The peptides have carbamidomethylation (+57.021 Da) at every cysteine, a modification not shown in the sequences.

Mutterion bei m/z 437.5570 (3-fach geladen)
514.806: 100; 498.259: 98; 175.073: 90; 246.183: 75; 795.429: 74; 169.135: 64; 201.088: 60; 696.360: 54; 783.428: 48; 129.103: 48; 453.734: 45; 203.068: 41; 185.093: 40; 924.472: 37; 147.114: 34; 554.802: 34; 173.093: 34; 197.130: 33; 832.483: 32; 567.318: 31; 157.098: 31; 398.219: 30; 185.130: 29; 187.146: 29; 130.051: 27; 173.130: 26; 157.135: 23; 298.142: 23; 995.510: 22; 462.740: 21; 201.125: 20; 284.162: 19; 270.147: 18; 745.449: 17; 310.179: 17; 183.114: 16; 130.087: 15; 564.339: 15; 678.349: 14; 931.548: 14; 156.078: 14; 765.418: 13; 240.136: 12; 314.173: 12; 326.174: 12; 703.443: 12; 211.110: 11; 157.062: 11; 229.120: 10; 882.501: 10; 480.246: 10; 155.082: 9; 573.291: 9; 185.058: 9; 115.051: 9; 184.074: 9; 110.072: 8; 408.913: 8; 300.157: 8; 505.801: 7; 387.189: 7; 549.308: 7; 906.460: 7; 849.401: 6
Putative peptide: DSLAEVEEKYK
Est. probability: 0.99
Chemical formula: C57H91N13O22
Matched intensity: 59%
Cleavages seen: 8 of 10
Protein match: Leucine-rich repeat flightless-interacting protein 1 (LRRFIP1, Q32MZ4)
Protein positions: 162-172
Protein's organism: Homo sapiens
Residues the ladder does not order: D1-S2, E8-K9
Fragment matches:
m/z 147.114: y1
m/z 310.179: y2
m/z 567.318: y4
m/z 284.162: y4^2+
m/z 696.360: y5
m/z 795.429: y6
m/z 398.219: y6^2+
m/z 924.472: y7
m/z 462.740: y7^2+
m/z 995.510: y8
m/z 498.259: y8^2+
m/z 554.802: y9^2+
m/z 203.068: b2
m/z 387.189: b4
m/z 129.103: y1-H2O
m/z 130.087: y1-NH3
m/z 549.308: y4-H2O
m/z 678.349: y5-H2O
m/z 906.460: y7-H2O
m/z 453.734: y7-H2O^2+
m/z 185.058: b2-H2O
m/z 298.142: b3-H2O
m/z 175.073: a2
m/z 157.135: LA-CO internal
m/z 173.093: AE-CO internal
m/z 173.130: SL-CO internal
m/z 183.114: SL-H2O internal
m/z 185.130: LA internal
m/z 201.088: AE internal
m/z 201.125: SL internal
m/z 211.110: EV-H2O internal
m/z 229.120: EV internal
m/z 300.157: AEV internal
m/z 314.173: LAE internal

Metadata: The sample material stems from Homo sapiens. Proteins were cut into peptides with trypsin. Peptides were fragmented with HCD.